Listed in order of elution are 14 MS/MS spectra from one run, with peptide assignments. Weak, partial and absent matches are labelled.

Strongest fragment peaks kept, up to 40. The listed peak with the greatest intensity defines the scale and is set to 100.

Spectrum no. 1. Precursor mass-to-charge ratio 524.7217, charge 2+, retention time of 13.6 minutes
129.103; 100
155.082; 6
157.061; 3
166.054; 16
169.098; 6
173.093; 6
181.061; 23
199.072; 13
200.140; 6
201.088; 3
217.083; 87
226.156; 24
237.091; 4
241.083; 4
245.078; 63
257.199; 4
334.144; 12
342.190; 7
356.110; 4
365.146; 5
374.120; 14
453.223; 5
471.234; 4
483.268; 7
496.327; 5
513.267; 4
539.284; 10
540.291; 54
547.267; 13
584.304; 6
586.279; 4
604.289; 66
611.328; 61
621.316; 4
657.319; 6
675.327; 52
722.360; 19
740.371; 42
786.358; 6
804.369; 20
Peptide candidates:
#1 DEEAGGRPAM[Oxidation] (prob. 0.99)
Intensity explained: 68%
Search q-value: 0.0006
Ions assigned:
y1+	166.054
PA internal	169.098
y2-CH4SO+	173.093
EA internal	201.088
a2+	217.083
y2+	237.091
b2+	245.078
y3+	334.144
AGGR internal	342.190
b3-H2O+	356.110
b3+	374.120
y5-CH4SO+	483.268
y6-CH4SO+	540.291
y5+	547.267
y6+	604.289
y7-CH4SO+	611.328
y7+	675.327
y8-CH4SO+	740.371
y8-H2O+	786.358
y8+	804.369

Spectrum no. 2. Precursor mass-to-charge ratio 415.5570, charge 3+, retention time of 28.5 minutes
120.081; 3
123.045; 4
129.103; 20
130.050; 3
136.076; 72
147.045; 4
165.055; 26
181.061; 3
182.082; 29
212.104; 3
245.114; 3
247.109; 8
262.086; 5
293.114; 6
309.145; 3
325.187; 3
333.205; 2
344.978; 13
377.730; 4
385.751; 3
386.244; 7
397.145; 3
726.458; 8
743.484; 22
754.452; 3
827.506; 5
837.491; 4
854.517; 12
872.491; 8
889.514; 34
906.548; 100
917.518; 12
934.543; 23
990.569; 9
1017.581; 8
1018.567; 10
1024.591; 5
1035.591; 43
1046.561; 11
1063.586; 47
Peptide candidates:
#1 KRRKMAYEY (prob. 0.90)
Intensity explained: 61%
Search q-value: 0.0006
Ions assigned:
Y immonium	136.076
y1+	182.082
y2-H2O+	293.114
b6-NH3++	377.730
b6++	386.244
b6-NH3+	754.452
a7+	906.548
b7-NH3+	917.518
b7+	934.543
a8+	1035.591
b8-NH3+	1046.561
b8+	1063.586

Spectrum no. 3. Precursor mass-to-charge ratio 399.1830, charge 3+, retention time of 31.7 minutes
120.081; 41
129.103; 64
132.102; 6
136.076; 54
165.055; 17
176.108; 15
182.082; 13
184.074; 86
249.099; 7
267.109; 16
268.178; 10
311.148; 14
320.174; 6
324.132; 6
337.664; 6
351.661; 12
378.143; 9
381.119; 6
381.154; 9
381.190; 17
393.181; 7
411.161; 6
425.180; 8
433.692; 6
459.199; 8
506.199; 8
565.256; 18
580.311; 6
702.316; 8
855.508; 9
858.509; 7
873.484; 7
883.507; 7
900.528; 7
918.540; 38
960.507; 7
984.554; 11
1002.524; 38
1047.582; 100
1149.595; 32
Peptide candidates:
#1 RYMNHM[Oxidation]QSL (prob. 0.99)
Intensity explained: 16%
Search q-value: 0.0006
Ions assigned:
y1+	132.102
Y immonium	136.076
b2+	320.174
b5++	351.661
prec-H2O+++	393.181
b6++	425.180
b4+	565.256
b5+	702.316

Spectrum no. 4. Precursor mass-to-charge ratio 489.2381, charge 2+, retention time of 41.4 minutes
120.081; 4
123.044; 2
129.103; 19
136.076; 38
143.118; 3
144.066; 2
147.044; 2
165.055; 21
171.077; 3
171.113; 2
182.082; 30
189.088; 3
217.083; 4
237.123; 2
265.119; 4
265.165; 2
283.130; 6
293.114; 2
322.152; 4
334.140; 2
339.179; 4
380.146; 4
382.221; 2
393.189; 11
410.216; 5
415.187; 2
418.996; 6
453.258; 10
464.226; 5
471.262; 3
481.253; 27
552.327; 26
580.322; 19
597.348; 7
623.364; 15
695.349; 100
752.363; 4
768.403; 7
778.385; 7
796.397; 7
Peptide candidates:
#1 [Gln->pyro-Glu]-QARAAVDTY (prob. 0.99)
Intensity explained: 77%
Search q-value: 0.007
Ions assigned:
Y immonium	136.076
AV-CO internal	143.118
AV internal	171.113
y1+	182.082
DT-CO internal	189.088
DT internal	217.083
y2-H2O+	265.119
y2+	283.130
b3-NH3+	322.152
b3+	339.179
y3-H2O+	380.146
a4+	382.221
b4-NH3+	393.189
b4+	410.216
a5+	453.258
b5-NH3+	464.226
b5+	481.253
a6+	552.327
b6+	580.322
b7+	695.349
a8+	768.403
b8-H2O+	778.385
b8+	796.397

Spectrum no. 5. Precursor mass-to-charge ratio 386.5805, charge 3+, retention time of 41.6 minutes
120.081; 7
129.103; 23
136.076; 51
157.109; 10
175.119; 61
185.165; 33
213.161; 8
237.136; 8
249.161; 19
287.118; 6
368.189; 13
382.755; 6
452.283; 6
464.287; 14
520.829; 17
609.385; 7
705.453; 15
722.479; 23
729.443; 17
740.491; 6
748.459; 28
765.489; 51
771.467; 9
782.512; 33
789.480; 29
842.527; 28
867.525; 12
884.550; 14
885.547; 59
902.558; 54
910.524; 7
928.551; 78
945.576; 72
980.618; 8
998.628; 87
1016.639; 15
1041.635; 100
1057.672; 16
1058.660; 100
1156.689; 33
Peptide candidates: unassigned

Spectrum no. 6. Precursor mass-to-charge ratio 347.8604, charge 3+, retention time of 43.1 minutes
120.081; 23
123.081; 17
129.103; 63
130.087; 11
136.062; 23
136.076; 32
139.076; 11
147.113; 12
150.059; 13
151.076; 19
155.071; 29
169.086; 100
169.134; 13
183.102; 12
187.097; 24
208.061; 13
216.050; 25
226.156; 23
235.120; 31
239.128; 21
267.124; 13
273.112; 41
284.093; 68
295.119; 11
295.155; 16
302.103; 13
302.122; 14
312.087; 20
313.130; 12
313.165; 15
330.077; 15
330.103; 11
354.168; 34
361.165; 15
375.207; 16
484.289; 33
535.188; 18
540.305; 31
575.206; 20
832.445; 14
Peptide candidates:
#1 HPHPVVPKM (prob. 0.90)
Intensity explained: 10%
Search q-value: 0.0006
Ions assigned:
y1+	150.059
b2+	235.120
b3-H2O+	354.168
y3+	375.207

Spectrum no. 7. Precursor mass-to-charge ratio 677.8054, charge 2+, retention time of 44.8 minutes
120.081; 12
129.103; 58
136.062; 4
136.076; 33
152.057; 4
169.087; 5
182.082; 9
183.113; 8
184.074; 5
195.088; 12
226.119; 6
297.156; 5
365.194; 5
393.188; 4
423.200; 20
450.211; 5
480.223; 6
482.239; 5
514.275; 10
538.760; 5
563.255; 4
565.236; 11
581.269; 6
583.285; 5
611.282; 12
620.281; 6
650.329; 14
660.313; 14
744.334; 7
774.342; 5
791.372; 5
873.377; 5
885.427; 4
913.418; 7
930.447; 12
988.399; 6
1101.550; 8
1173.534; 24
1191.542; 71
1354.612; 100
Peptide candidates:
#1 [Gln->pyro-Glu]-QVRDEYRQDY (prob. 0.99)
Intensity explained: 45%
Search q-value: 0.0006
Ions assigned:
Y immonium	136.076
y1+	182.082
a2+	183.113
b4+	482.239
y4-H2O+	563.255
y4+	581.269
a5+	583.285
b5+	611.282
y5+	744.334
b6+	774.342
y6+	873.377
b7-NH3+	913.418
b7+	930.447
y7+	988.399
b9+	1173.534
prec+	1354.612

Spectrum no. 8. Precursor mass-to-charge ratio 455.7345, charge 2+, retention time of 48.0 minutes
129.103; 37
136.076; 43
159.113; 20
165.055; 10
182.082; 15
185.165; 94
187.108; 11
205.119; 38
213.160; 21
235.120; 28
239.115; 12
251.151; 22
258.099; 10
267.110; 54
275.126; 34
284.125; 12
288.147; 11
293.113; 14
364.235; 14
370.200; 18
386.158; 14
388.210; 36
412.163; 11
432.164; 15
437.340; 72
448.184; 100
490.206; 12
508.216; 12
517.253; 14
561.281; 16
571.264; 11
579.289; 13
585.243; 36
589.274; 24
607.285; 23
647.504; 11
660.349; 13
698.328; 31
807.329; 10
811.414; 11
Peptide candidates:
#1 HPADSVVSV (prob. 0.99)
Intensity explained: 17%
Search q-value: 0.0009
Ions assigned:
y2-H2O+	187.108
y2+	205.119
b2+	235.120
b3-H2O+	288.147
b5-H2O+	490.206
b5+	508.216
a6+	579.289
b6-H2O+	589.274
b6+	607.285

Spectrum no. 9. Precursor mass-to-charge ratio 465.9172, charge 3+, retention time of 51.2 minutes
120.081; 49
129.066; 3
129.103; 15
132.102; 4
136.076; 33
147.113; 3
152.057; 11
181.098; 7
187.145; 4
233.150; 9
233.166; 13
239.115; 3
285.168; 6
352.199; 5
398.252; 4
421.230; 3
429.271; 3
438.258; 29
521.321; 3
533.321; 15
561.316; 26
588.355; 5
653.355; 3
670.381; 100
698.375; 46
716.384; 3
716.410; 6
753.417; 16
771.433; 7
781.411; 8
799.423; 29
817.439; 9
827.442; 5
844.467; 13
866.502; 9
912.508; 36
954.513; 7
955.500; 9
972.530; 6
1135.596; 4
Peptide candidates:
#1 FLYQQQGRLDK (prob. 0.99)
Intensity explained: 37%
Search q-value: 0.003
Ions assigned:
F immonium	120.081
y1-H2O+	129.103
Y immonium	136.076
y1+	147.113
a2+	233.166
y5+	588.355
prec++	698.375
y6+	716.410
y7-NH3+	827.442
y7+	844.467
y8-H2O+	954.513
y8-NH3+	955.500
y8+	972.530
y9+	1135.596

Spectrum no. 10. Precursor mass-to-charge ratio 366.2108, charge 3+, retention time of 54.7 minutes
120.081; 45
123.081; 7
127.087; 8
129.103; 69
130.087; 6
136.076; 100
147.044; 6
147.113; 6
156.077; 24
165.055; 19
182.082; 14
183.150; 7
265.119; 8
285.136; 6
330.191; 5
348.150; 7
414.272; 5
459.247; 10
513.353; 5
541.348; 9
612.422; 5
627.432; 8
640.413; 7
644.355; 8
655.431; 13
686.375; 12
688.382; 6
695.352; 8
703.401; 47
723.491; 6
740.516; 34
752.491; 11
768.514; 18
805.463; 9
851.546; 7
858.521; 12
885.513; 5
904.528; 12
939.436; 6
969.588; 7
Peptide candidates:
#1 KVLSRALM[Oxidation]Y (prob. 0.90)
Intensity explained: 35%
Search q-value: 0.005
Ions assigned:
Y immonium	136.076
y1+	182.082
y2-CH4SO+	265.119
a6+	627.432
b6+	655.431
a7+	740.516
b7+	768.514
b8-CH4SO+	851.546
y8-CH4SO+	904.528

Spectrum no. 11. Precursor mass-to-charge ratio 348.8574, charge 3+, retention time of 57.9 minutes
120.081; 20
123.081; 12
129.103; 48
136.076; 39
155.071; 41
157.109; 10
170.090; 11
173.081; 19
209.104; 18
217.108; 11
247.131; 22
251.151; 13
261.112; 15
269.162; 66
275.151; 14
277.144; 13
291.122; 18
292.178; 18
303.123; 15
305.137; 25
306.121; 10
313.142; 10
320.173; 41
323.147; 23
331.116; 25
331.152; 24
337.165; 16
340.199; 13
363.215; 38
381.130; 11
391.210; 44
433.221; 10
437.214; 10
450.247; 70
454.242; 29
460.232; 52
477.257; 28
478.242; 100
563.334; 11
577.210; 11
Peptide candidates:
#1 RYASINAHL (prob. 0.99)
Intensity explained: 56%
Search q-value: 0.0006
Ions assigned:
Y immonium	136.076
AH internal	209.104
y2-H2O+	251.151
y2+	269.162
a2+	292.178
b2+	320.173
NAH internal	323.147
y3+	340.199
a3+	363.215
b3+	391.210
y4-NH3+	437.214
a4+	450.247
y4+	454.242
b4-H2O+	460.232
b4+	478.242

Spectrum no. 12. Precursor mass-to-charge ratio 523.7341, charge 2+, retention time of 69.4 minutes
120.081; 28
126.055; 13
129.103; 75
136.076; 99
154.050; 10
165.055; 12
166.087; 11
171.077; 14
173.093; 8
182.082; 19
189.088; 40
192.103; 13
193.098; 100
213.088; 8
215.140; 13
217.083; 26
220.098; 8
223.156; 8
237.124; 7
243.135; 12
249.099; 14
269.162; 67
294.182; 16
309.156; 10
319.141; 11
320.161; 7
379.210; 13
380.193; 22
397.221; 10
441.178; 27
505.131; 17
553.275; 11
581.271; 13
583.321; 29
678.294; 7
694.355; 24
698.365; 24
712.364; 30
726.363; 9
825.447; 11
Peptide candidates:
#1 EAAPDIMHY (prob. 0.65)
#2 TAFGNM[Oxidation]DKF (prob. 0.05)
Ions assigned for the first candidate:
Y immonium	136.076
a2+	173.093
y1+	182.082
y2+	319.141
y5+	678.294

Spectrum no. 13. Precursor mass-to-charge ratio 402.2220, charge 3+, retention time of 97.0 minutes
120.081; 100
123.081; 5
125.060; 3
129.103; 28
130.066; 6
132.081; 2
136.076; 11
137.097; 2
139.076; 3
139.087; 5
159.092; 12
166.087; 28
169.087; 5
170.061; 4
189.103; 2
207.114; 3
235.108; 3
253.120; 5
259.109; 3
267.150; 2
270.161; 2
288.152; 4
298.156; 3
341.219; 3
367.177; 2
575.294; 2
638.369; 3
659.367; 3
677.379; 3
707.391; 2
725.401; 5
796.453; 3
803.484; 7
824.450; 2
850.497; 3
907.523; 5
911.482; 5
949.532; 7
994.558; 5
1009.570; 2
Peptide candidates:
#1 KWSKKFFSF (prob. 0.90)
Intensity explained: 50%
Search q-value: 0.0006
Ions assigned:
F immonium	120.081
W immonium	159.092
y1+	166.087
y2-H2O+	235.108
y2+	253.120
b2-NH3+	298.156

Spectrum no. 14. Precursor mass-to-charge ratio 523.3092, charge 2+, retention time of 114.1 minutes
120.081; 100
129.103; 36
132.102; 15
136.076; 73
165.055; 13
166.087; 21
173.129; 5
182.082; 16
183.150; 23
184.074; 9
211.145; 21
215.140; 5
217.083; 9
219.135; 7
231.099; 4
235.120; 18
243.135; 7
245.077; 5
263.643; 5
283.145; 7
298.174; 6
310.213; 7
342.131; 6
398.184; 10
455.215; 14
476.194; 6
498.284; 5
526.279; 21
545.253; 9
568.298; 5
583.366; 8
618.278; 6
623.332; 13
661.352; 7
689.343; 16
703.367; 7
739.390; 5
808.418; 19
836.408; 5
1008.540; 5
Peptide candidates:
#1 KPIMLPVTF (prob. 0.90)
Intensity explained: 24%
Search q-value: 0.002
Ions assigned:
F immonium	120.081
y1+	166.087
PVT internal	298.174
LPV internal	310.213
b5+	583.366

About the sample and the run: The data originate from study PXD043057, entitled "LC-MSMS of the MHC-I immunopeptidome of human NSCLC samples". Sample species: Homo sapiens. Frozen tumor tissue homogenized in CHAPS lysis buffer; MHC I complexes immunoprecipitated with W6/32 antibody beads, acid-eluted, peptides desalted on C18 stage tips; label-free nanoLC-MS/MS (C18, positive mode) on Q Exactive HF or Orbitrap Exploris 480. The sample: material: lung tumor tissue; clinical group: non-small cell lung carcinoma; extract: MHC class I immunoprecipitation (W6/32), eluted peptides. No protease was added before measurement.